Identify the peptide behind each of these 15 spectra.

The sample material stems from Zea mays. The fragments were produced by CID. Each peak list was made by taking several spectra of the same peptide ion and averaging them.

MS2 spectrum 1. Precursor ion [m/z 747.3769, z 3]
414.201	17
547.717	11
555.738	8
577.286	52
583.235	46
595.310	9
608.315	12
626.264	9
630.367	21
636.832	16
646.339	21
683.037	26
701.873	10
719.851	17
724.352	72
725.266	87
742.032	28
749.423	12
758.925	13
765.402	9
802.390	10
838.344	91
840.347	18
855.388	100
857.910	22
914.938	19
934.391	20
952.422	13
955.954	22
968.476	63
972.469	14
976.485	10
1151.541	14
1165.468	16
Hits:
1) VAQDLGPGHTIVTILC(+57.02)DSGMR (90%)
Molecular formula: C94H158N28O31S2; Theoretical neutral mass: 2239.1089 Da
Peak identities:
414.201	17	b4
547.717	11	unassigned
555.738	8	unassigned
577.286	52	unassigned
583.235	46	unassigned
595.310	9	unassigned
608.315	12	unassigned
626.264	9	unassigned
630.367	21	unassigned
636.832	16	b13-NH3 2+
646.339	21	unassigned
683.037	26	unassigned
701.873	10	b14 2+
719.851	17	unassigned
724.352	72	unassigned
725.266	87	y6
742.032	28	unassigned
749.423	12	b15-H2O 2+
758.925	13	unassigned
765.402	9	unassigned
802.390	10	unassigned
838.344	91	y7
840.347	18	unassigned
855.388	100	unassigned
857.910	22	unassigned
914.938	19	unassigned
934.391	20	y8-NH3
952.422	13	unassigned
955.954	22	unassigned
968.476	63	unassigned
972.469	14	unassigned
976.485	10	b10
1151.541	14	y10
1165.468	16	unassigned

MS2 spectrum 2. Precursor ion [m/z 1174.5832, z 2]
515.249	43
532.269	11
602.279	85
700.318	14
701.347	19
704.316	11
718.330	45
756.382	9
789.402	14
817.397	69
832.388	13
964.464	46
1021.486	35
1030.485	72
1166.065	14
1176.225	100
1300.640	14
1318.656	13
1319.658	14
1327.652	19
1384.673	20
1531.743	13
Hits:
1) VGIFDADVFGPSLPTMVSPENR (90%)
Molecular formula: C105H162N26O33S; Theoretical neutral mass: 2347.1518 Da
Peak identities:
515.249	43	y4
532.269	11	b5
602.279	85	y5
700.318	14	b7-H2O
701.347	19	y6
704.316	11	unassigned
718.330	45	b7
756.382	9	unassigned
789.402	14	a8
817.397	69	b8
832.388	13	y7
964.464	46	b9
1021.486	35	b10
1030.485	72	y9
1166.065	14	precursor-NH3 2+
1176.225	100	unassigned
1300.640	14	b13-H2O
1318.656	13	b13
1319.658	14	b13 13C
1327.652	19	y12
1384.673	20	y13
1531.743	13	y14

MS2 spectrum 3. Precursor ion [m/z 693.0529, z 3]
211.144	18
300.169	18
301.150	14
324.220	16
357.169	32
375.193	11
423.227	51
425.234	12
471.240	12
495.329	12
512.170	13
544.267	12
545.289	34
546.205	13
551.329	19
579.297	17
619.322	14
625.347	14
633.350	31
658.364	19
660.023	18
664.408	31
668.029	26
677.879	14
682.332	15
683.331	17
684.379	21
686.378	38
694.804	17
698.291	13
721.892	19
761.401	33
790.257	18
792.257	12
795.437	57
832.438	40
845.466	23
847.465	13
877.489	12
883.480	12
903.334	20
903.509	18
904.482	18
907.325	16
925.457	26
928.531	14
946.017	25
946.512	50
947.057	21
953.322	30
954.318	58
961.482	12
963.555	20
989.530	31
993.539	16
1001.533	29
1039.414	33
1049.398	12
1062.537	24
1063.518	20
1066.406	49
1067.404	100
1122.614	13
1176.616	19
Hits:
1) VSSTLFAHIASDAILKPLGH (99%)
Molecular formula: C95H153N25O27; Theoretical neutral mass: 2076.1368 Da
Peak identities:
211.144	18	unassigned
300.169	18	unassigned
301.150	14	unassigned
324.220	16	unassigned
357.169	32	b4-H2O
375.193	11	b4
423.227	51	y4
425.234	12	unassigned
471.240	12	unassigned
495.329	12	unassigned
512.170	13	unassigned
544.267	12	unassigned
545.289	34	unassigned
546.205	13	unassigned
551.329	19	y5
579.297	17	unassigned
619.322	14	unassigned
625.347	14	unassigned
633.350	31	unassigned
658.364	19	unassigned
660.023	18	y19 3+
664.408	31	y6
668.029	26	unassigned
677.879	14	y13-NH3 2+
682.332	15	unassigned
683.331	17	unassigned
684.379	21	unassigned
686.378	38	y13 2+
694.804	17	unassigned
698.291	13	unassigned
721.892	19	y14 2+
761.401	33	unassigned
790.257	18	unassigned
792.257	12	unassigned
795.437	57	y15 2+
832.438	40	unassigned
845.466	23	unassigned
847.465	13	unassigned
877.489	12	unassigned
883.480	12	unassigned
903.334	20	unassigned
903.509	18	unassigned
904.482	18	unassigned
907.325	16	unassigned
925.457	26	unassigned
928.531	14	unassigned
946.017	25	y18 2+
946.512	50	y9-NH3
947.057	21	unassigned
953.322	30	unassigned
954.318	58	unassigned
961.482	12	unassigned
963.555	20	y9
989.530	31	y19 2+
993.539	16	unassigned
1001.533	29	unassigned
1039.414	33	unassigned
1049.398	12	unassigned
1062.537	24	unassigned
1063.518	20	unassigned
1066.406	49	unassigned
1067.404	100	unassigned
1122.614	13	unassigned
1176.616	19	unassigned

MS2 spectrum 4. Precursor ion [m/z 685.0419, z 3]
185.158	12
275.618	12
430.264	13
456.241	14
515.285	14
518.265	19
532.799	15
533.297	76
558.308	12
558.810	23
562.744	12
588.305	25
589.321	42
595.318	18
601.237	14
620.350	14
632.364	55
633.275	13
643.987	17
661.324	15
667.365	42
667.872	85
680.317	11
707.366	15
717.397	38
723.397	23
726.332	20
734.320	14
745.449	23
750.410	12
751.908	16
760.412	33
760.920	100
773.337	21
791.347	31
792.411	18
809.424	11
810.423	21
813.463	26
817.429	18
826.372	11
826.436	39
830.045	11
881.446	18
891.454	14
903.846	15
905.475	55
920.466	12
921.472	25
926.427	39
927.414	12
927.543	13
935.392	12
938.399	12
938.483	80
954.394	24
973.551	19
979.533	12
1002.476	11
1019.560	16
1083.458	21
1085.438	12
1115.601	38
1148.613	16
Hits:
1) VIQDPGLSQPLC(+57.02)LVGSTLR (90%)
Molecular formula: C89H153N25O28S; Theoretical neutral mass: 2052.1038 Da
Peak identities:
185.158	12	unassigned
275.618	12	unassigned
430.264	13	unassigned
456.241	14	b4
515.285	14	y5-H2O
518.265	19	unassigned
532.799	15	unassigned
533.297	76	y5
558.308	12	y10 2+
558.810	23	unassigned
562.744	12	unassigned
588.305	25	unassigned
589.321	42	unassigned
595.318	18	unassigned
601.237	14	unassigned
620.350	14	unassigned
632.364	55	y6
633.275	13	unassigned
643.987	17	unassigned
661.324	15	unassigned
667.365	42	unassigned
667.872	85	unassigned
680.317	11	unassigned
707.366	15	unassigned
717.397	38	unassigned
723.397	23	b7
726.332	20	unassigned
734.320	14	unassigned
745.449	23	y7
750.410	12	unassigned
751.908	16	unassigned
760.412	33	unassigned
760.920	100	unassigned
773.337	21	unassigned
791.347	31	unassigned
792.411	18	b8-H2O
809.424	11	unassigned
810.423	21	b8
813.463	26	unassigned
817.429	18	unassigned
826.372	11	unassigned
826.436	39	unassigned
830.045	11	unassigned
881.446	18	unassigned
891.454	14	unassigned
903.846	15	unassigned
905.475	55	y8
920.466	12	b9-H2O
921.472	25	unassigned
926.427	39	unassigned
927.414	12	unassigned
927.543	13	unassigned
935.392	12	unassigned
938.399	12	unassigned
938.483	80	b9
954.394	24	unassigned
973.551	19	unassigned
979.533	12	unassigned
1002.476	11	unassigned
1019.560	16	unassigned
1083.458	21	unassigned
1085.438	12	unassigned
1115.601	38	y10
1148.613	16	b11

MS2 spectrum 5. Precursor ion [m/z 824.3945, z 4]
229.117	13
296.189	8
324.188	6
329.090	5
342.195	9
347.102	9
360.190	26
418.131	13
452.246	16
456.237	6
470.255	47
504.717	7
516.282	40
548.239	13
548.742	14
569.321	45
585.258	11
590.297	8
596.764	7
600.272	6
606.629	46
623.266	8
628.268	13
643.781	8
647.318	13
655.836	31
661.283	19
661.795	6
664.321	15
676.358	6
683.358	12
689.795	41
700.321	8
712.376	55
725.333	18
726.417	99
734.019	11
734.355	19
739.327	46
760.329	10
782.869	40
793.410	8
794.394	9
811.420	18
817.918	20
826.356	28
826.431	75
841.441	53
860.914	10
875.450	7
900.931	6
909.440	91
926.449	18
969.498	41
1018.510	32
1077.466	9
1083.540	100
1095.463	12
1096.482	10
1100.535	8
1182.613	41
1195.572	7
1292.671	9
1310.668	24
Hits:
1) VGHDVDHFTSPEGVPGVPETNFNNRPNSFK (90%)
Molecular formula: C145H212N42O47; Theoretical neutral mass: 3293.5490 Da
Peak identities:
229.117	13	unassigned
296.189	8	unassigned
324.188	6	unassigned
329.090	5	unassigned
342.195	9	unassigned
347.102	9	unassigned
360.190	26	unassigned
418.131	13	unassigned
452.246	16	unassigned
456.237	6	unassigned
470.255	47	unassigned
504.717	7	b9 2+
516.282	40	unassigned
548.239	13	b10 2+
548.742	14	b10 2+ 13C
569.321	45	unassigned
585.258	11	unassigned
590.297	8	unassigned
596.764	7	b11 2+
600.272	6	unassigned
606.629	46	y16 3+
623.266	8	b6
628.268	13	unassigned
643.781	8	unassigned
647.318	13	unassigned
655.836	31	unassigned
661.283	19	b12 2+
661.795	6	b12 2+ 13C
664.321	15	unassigned
676.358	6	unassigned
683.358	12	unassigned
689.795	41	b13 2+
700.321	8	unassigned
712.376	55	unassigned
725.333	18	y12-H2O 2+
726.417	99	unassigned
734.019	11	y20 3+
734.355	19	y12 2+
739.327	46	b14 2+
760.329	10	b7
782.869	40	y13 2+
793.410	8	unassigned
794.394	9	unassigned
811.420	18	unassigned
817.918	20	unassigned
826.356	28	unassigned
826.431	75	unassigned
841.441	53	unassigned
860.914	10	y15 2+
875.450	7	unassigned
900.931	6	y16-NH3 2+
909.440	91	y16 2+
926.449	18	unassigned
969.498	41	unassigned
1018.510	32	unassigned
1077.466	9	b10-H2O
1083.540	100	unassigned
1095.463	12	b10
1096.482	10	b10 13C
1100.535	8	y20 2+
1182.613	41	unassigned
1195.572	7	unassigned
1292.671	9	unassigned
1310.668	24	unassigned

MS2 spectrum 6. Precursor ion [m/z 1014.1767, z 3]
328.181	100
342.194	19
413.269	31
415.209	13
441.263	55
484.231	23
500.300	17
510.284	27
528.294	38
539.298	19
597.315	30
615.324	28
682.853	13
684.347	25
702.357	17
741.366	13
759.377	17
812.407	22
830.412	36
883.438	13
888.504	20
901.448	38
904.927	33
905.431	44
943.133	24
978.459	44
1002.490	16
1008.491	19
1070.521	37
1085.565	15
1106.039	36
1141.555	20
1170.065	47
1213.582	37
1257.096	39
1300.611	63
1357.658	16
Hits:
1) VDLLSSSGAALAFGSEMSGGISDIHVNHLR (90%)
Molecular formula: C130H210N38O44S; Theoretical neutral mass: 3039.5084 Da
Peak identities:
328.181	100	b3
342.194	19	int. DLL
413.269	31	a4
415.209	13	unassigned
441.263	55	b4
484.231	23	unassigned
500.300	17	a5
510.284	27	b5-H2O
528.294	38	b5
539.298	19	y4
597.315	30	b6-H2O
615.324	28	b6
682.853	13	unassigned
684.347	25	b7-H2O
702.357	17	b7
741.366	13	b8-H2O
759.377	17	b8
812.407	22	b9-H2O
830.412	36	b9
883.438	13	b10-H2O
888.504	20	y7
901.448	38	b10
904.927	33	y17 2+
905.431	44	y17 2+ 13C
943.133	24	unassigned
978.459	44	y18 2+
1002.490	16	unassigned
1008.491	19	precursor-NH3 3+
1070.521	37	y20 2+
1085.565	15	b12
1106.039	36	y21 2+
1141.555	20	y22 2+
1170.065	47	y23 2+
1213.582	37	y24 2+
1257.096	39	y25 2+
1300.611	63	y26 2+
1357.658	16	unassigned

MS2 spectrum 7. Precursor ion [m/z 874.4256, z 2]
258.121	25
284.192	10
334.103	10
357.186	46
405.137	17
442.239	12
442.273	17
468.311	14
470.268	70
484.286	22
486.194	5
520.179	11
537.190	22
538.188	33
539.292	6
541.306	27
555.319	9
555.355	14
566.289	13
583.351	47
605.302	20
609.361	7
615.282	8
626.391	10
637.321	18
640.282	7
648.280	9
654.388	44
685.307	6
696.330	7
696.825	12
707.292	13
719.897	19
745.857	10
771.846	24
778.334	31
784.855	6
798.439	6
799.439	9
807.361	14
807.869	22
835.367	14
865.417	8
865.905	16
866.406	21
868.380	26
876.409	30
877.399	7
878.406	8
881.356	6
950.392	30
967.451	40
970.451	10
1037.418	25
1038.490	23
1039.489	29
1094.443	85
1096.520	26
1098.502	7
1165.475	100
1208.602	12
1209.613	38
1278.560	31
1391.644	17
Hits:
1) WAVLIAGSN(+0.98)GYYNYR (99%)
Molecular formula: C82H114N20O23; Theoretical neutral mass: 1746.8366 Da
Peak identities:
258.121	25	b2
284.192	10	int. AVL
334.103	10	unassigned
357.186	46	b3
405.137	17	unassigned
442.239	12	unassigned
442.273	17	a4
468.311	14	unassigned
470.268	70	b4
484.286	22	unassigned
486.194	5	unassigned
520.179	11	unassigned
537.190	22	unassigned
538.188	33	unassigned
539.292	6	unassigned
541.306	27	unassigned
555.319	9	unassigned
555.355	14	a5
566.289	13	unassigned
583.351	47	b5
605.302	20	unassigned
609.361	7	unassigned
615.282	8	y4
626.391	10	a6
637.321	18	unassigned
640.282	7	unassigned
648.280	9	unassigned
654.388	44	b6
685.307	6	unassigned
696.330	7	y12 2+
696.825	12	unassigned
707.292	13	unassigned
719.897	19	unassigned
745.857	10	y13 2+
771.846	24	unassigned
778.334	31	y5
784.855	6	unassigned
798.439	6	b8
799.439	9	unassigned
807.361	14	unassigned
807.869	22	unassigned
835.367	14	y6
865.417	8	precursor-H2O 2+
865.905	16	precursor-NH3 2+
866.406	21	precursor-NH3 2+ 13C
868.380	26	unassigned
876.409	30	unassigned
877.399	7	unassigned
878.406	8	unassigned
881.356	6	unassigned
950.392	30	y7
967.451	40	unassigned
970.451	10	unassigned
1037.418	25	y8
1038.490	23	unassigned
1039.489	29	unassigned
1094.443	85	y9
1096.520	26	unassigned
1098.502	7	unassigned
1165.475	100	y10
1208.602	12	unassigned
1209.613	38	unassigned
1278.560	31	y11
1391.644	17	y12

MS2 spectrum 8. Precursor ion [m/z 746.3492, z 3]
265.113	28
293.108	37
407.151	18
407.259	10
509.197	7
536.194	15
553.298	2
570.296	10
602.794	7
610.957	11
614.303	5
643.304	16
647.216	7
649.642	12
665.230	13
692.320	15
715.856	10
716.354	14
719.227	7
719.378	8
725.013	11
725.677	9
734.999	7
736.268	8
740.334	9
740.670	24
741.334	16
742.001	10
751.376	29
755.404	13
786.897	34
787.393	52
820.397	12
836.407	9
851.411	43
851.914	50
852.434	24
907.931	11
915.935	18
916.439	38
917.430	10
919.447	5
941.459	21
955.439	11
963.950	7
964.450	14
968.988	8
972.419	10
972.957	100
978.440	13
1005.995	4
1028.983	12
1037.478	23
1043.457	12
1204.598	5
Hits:
1) YENEEAAGVAHFVEHM(+15.99)LFK (99%)
Molecular formula: C101H145N25O31S; Theoretical neutral mass: 2236.0259 Da
Peak identities:
265.113	28	a2
293.108	37	b2
407.151	18	b3
407.259	10	y3
509.197	7	unassigned
536.194	15	b4
553.298	2	unassigned
570.296	10	unassigned
602.794	7	unassigned
610.957	11	y16 3+
614.303	5	unassigned
643.304	16	unassigned
647.216	7	b5-H2O
649.642	12	unassigned
665.230	13	b5
692.320	15	unassigned
715.856	10	y12 2+
716.354	14	y12 2+ 13C
719.227	7	unassigned
719.378	8	y13-CH4SO 2+
725.013	11	precursor-CH4SO 3+
725.677	9	unassigned
734.999	7	unassigned
736.268	8	b6
740.334	9	precursor-H2O 3+
740.670	24	precursor-NH3 3+
741.334	16	unassigned
742.001	10	unassigned
751.376	29	y13 2+
755.404	13	unassigned
786.897	34	y14 2+
787.393	52	y14 2+ 13C
820.397	12	y6
836.407	9	unassigned
851.411	43	y15 2+
851.914	50	y15 2+ 13C
852.434	24	unassigned
907.931	11	unassigned
915.935	18	y16 2+
916.439	38	y16 2+ 13C
917.430	10	unassigned
919.447	5	y7
941.459	21	unassigned
955.439	11	unassigned
963.950	7	y17-H2O 2+
964.450	14	y17-NH3 2+
968.988	8	unassigned
972.419	10	b17 2+
972.957	100	y17 2+
978.440	13	unassigned
1005.995	4	unassigned
1028.983	12	unassigned
1037.478	23	y18 2+
1043.457	12	unassigned
1204.598	5	unassigned

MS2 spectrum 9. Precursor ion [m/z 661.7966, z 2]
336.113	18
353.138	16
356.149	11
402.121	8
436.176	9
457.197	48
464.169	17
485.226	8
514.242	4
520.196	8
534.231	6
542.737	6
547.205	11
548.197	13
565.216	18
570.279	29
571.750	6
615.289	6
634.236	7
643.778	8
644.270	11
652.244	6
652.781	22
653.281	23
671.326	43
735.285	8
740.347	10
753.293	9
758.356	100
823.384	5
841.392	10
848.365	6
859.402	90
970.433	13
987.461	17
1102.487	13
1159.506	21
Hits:
1) YGDQTSTITEAH (99%)
Molecular formula: C55H83N15O23; Theoretical neutral mass: 1321.5786 Da
Peak identities:
336.113	18	b3
353.138	16	unassigned
356.149	11	y3
402.121	8	unassigned
436.176	9	a4
457.197	48	y4
464.169	17	b4
485.226	8	y9-H2O 2+
514.242	4	unassigned
520.196	8	unassigned
534.231	6	unassigned
542.737	6	y10-H2O 2+
547.205	11	b5-H2O
548.197	13	unassigned
565.216	18	b5
570.279	29	y5
571.750	6	unassigned
615.289	6	unassigned
634.236	7	b6-H2O
643.778	8	unassigned
644.270	11	unassigned
652.244	6	b6
652.781	22	precursor-H2O 2+
653.281	23	precursor-H2O 2+ 13C
671.326	43	y6
735.285	8	b7-H2O
740.347	10	y7-H2O
753.293	9	b7
758.356	100	y7
823.384	5	unassigned
841.392	10	y8-H2O
848.365	6	b8-H2O
859.402	90	y8
970.433	13	y9-NH3
987.461	17	y9
1102.487	13	y10
1159.506	21	y11

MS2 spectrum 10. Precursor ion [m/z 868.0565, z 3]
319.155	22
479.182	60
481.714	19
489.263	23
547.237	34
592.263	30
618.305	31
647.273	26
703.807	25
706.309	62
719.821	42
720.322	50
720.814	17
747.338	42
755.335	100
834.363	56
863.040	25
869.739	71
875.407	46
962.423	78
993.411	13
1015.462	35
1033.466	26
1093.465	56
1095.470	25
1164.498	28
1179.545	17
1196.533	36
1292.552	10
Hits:
1) VLFEEEQSAYNQAMQQNIC(+57.02)DGK (99%)
Molecular formula: C109H168N30O40S2; Theoretical neutral mass: 2601.1476 Da
Peak identities:
319.155	22	y3
479.182	60	y4
481.714	19	y8 2+
489.263	23	b4
547.237	34	y9 2+
592.263	30	y5
618.305	31	b5
647.273	26	unassigned
703.807	25	y12 2+
706.309	62	y6
719.821	42	unassigned
720.322	50	unassigned
720.814	17	unassigned
747.338	42	b6
755.335	100	unassigned
834.363	56	y7
863.040	25	unassigned
869.739	71	unassigned
875.407	46	b7
962.423	78	b8
993.411	13	unassigned
1015.462	35	b9-H2O
1033.466	26	b9
1093.465	56	y9
1095.470	25	unassigned
1164.498	28	y10
1179.545	17	unassigned
1196.533	36	b10
1292.552	10	y11

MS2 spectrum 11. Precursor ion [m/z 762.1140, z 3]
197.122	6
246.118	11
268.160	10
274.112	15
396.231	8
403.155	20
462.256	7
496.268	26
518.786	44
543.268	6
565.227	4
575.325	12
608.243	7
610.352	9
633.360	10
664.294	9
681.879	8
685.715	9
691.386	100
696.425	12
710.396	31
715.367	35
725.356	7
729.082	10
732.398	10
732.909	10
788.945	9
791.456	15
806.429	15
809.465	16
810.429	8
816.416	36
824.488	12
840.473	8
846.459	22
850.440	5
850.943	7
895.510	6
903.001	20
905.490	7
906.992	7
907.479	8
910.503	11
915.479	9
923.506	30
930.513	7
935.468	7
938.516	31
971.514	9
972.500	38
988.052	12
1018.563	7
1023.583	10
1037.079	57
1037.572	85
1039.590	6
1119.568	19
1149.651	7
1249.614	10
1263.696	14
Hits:
1) VLPVAIDITVNLPDQSHVILK (99%)
Molecular formula: C105H178N26O30; Theoretical neutral mass: 2283.3202 Da
Peak identities:
197.122	6	unassigned
246.118	11	unassigned
268.160	10	int. PVA
274.112	15	unassigned
396.231	8	unassigned
403.155	20	unassigned
462.256	7	unassigned
496.268	26	int. PVAID
518.786	44	y9 2+
543.268	6	unassigned
565.227	4	int. PDQSH
575.325	12	y10 2+
608.243	7	unassigned
610.352	9	unassigned
633.360	10	unassigned
664.294	9	int. PDQSHV
681.879	8	y12 2+
685.715	9	unassigned
691.386	100	y19 3+
696.425	12	y6
710.396	31	unassigned
715.367	35	unassigned
725.356	7	unassigned
729.082	10	y20 3+
732.398	10	y13 2+
732.909	10	y13 2+ 13C
788.945	9	y14 2+
791.456	15	unassigned
806.429	15	unassigned
809.465	16	unassigned
810.429	8	unassigned
816.416	36	unassigned
824.488	12	y7
840.473	8	unassigned
846.459	22	y15 2+
850.440	5	unassigned
850.943	7	unassigned
895.510	6	unassigned
903.001	20	y16 2+
905.490	7	unassigned
906.992	7	b17 2+
907.479	8	b17 2+ 13C
910.503	11	unassigned
915.479	9	unassigned
923.506	30	unassigned
930.513	7	unassigned
935.468	7	unassigned
938.516	31	y17 2+
971.514	9	unassigned
972.500	38	unassigned
988.052	12	y18 2+
1018.563	7	y9-H2O
1023.583	10	unassigned
1037.079	57	unassigned
1037.572	85	unassigned
1039.590	6	unassigned
1119.568	19	unassigned
1149.651	7	y10
1249.614	10	unassigned
1263.696	14	y11

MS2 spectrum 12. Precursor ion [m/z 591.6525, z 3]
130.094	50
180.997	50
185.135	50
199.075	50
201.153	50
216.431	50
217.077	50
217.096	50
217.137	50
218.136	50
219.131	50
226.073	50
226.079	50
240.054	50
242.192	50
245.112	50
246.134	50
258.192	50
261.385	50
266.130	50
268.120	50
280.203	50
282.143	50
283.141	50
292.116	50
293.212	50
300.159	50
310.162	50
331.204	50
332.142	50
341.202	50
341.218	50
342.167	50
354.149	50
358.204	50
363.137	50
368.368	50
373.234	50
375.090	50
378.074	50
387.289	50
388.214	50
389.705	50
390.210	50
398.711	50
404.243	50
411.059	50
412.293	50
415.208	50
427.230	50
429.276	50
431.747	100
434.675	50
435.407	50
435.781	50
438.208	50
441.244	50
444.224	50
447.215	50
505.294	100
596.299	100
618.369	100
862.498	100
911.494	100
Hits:
1) VPNPSSITDPFITGSLK (90%)
Molecular formula: C80H129N19O26; Theoretical neutral mass: 1771.9356 Da
Peak identities:
130.094	50	unassigned
180.997	50	unassigned
185.135	50	unassigned
199.075	50	unassigned
201.153	50	unassigned
216.431	50	unassigned
217.077	50	unassigned
217.096	50	unassigned
217.137	50	unassigned
218.136	50	unassigned
219.131	50	unassigned
226.073	50	unassigned
226.079	50	unassigned
240.054	50	unassigned
242.192	50	unassigned
245.112	50	unassigned
246.134	50	unassigned
258.192	50	unassigned
261.385	50	unassigned
266.130	50	unassigned
268.120	50	unassigned
280.203	50	unassigned
282.143	50	unassigned
283.141	50	unassigned
292.116	50	unassigned
293.212	50	unassigned
300.159	50	unassigned
310.162	50	unassigned
331.204	50	unassigned
332.142	50	unassigned
341.202	50	unassigned
341.218	50	unassigned
342.167	50	unassigned
354.149	50	unassigned
358.204	50	unassigned
363.137	50	unassigned
368.368	50	unassigned
373.234	50	unassigned
375.090	50	unassigned
378.074	50	unassigned
387.289	50	unassigned
388.214	50	unassigned
389.705	50	unassigned
390.210	50	b4-H2O
398.711	50	unassigned
404.243	50	y4
411.059	50	unassigned
412.293	50	unassigned
415.208	50	unassigned
427.230	50	unassigned
429.276	50	unassigned
431.747	100	y8 2+
434.675	50	unassigned
435.407	50	unassigned
435.781	50	unassigned
438.208	50	unassigned
441.244	50	unassigned
444.224	50	unassigned
447.215	50	unassigned
505.294	100	y5
596.299	100	unassigned
618.369	100	y6
862.498	100	y8
911.494	100	unassigned

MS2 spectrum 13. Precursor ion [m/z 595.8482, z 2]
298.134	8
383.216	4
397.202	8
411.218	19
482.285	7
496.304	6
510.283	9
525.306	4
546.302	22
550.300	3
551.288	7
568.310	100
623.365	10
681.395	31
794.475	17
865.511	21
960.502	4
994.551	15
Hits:
1) VPEALIPPAGAR (99%)
Molecular formula: C54H91N15O15; Theoretical neutral mass: 1189.6819 Da
Peak identities:
298.134	8	int. PEA
383.216	4	unassigned
397.202	8	b4
411.218	19	int. PEAL
482.285	7	a5
496.304	6	unassigned
510.283	9	b5
525.306	4	unassigned
546.302	22	y11 2+
550.300	3	unassigned
551.288	7	y6-NH3
568.310	100	y6
623.365	10	b6
681.395	31	y7
794.475	17	y8
865.511	21	y9
960.502	4	unassigned
994.551	15	y10

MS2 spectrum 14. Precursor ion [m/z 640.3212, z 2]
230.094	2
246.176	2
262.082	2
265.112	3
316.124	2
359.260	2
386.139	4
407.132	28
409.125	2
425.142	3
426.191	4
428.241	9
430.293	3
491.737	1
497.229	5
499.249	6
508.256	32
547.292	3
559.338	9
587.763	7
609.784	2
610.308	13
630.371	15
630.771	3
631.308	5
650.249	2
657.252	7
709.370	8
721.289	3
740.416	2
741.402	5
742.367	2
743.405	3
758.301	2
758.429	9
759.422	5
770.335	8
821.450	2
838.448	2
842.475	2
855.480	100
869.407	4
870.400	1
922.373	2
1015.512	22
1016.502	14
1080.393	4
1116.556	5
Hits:
1) YTC(+57.02)PQAEAIVK (99%)
Molecular formula: C56H90N14O18S; Theoretical neutral mass: 1278.6278 Da; Protein's organism: Zea mays
Peak identities:
230.094	2	unassigned
246.176	2	y2
262.082	2	int. TC(+57.02)
265.112	3	b2
316.124	2	unassigned
359.260	2	y3
386.139	4	int. C(+57.02)PQ
407.132	28	b3-H2O
409.125	2	unassigned
425.142	3	b3
426.191	4	int. PQAE
428.241	9	y8 2+
430.293	3	y4
491.737	1	unassigned
497.229	5	int. PQAEA
499.249	6	y9-H2O 2+
508.256	32	y9 2+
547.292	3	unassigned
559.338	9	y5
587.763	7	unassigned
609.784	2	unassigned
610.308	13	int. PQAEAI
630.371	15	y6
630.771	3	unassigned
631.308	5	precursor-H2O 2+
650.249	2	b5
657.252	7	unassigned
709.370	8	unassigned
721.289	3	b6
740.416	2	y7-H2O
741.402	5	y7-NH3
742.367	2	unassigned
743.405	3	unassigned
758.301	2	unassigned
758.429	9	y7
759.422	5	y7 13C
770.335	8	unassigned
821.450	2	unassigned
838.448	2	y8-NH3
842.475	2	unassigned
855.480	100	y8
869.407	4	unassigned
870.400	1	unassigned
922.373	2	unassigned
1015.512	22	y9
1016.502	14	y9 13C
1080.393	4	unassigned
1116.556	5	y10

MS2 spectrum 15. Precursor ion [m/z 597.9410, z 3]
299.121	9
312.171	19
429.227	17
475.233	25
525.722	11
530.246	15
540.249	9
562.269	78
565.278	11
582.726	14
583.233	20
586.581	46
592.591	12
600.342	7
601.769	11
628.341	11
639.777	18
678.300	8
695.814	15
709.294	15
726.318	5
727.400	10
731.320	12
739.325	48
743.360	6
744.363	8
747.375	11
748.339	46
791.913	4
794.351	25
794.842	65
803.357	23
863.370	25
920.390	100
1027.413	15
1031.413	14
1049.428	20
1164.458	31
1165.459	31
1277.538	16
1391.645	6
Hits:
1) WQSLLDEGDWSYHR (99%)
Molecular formula: C81H110N22O25; Theoretical neutral mass: 1790.8012 Da
Peak identities:
299.121	9	unassigned
312.171	19	y2
429.227	17	int. SLLD
475.233	25	y3
525.722	11	unassigned
530.246	15	unassigned
540.249	9	unassigned
562.269	78	y4
565.278	11	unassigned
582.726	14	y9 2+
583.233	20	y9 2+ 13C
586.581	46	unassigned
592.591	12	unassigned
600.342	7	a5
601.769	11	unassigned
628.341	11	b5
639.777	18	unassigned
678.300	8	unassigned
695.814	15	y11 2+
709.294	15	unassigned
726.318	5	unassigned
727.400	10	unassigned
731.320	12	y5-NH3
739.325	48	y12 2+
743.360	6	b6
744.363	8	unassigned
747.375	11	unassigned
748.339	46	y5
791.913	4	unassigned
794.351	25	y13-H2O 2+
794.842	65	y13-NH3 2+
803.357	23	y13 2+
863.370	25	y6
920.390	100	y7
1027.413	15	b9-NH3
1031.413	14	y8-H2O
1049.428	20	y8
1164.458	31	y9
1165.459	31	y9 13C
1277.538	16	y10
1391.645	6	unassigned